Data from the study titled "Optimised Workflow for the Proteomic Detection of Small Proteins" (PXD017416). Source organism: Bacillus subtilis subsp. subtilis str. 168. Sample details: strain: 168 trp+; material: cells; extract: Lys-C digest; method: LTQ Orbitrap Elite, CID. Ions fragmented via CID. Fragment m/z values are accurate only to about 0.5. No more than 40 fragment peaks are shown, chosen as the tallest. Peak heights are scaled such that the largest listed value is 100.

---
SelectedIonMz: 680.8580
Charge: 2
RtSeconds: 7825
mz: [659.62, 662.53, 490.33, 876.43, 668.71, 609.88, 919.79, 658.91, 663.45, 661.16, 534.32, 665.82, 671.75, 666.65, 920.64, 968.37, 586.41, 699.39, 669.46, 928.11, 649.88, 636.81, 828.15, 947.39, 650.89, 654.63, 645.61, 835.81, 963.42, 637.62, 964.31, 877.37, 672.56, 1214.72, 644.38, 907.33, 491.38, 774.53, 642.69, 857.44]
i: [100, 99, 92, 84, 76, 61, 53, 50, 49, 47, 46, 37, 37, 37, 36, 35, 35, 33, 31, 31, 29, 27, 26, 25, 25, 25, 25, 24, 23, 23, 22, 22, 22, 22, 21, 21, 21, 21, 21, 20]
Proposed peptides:
  (carb)-VLNDPETFLAAK 25%
Fragment assignments: 876.43 -> y8, 609.88 -> y11^2, 1214.72 -> b11, 671.75 -> prec-H2O^2, 877.37 -> y8 isotope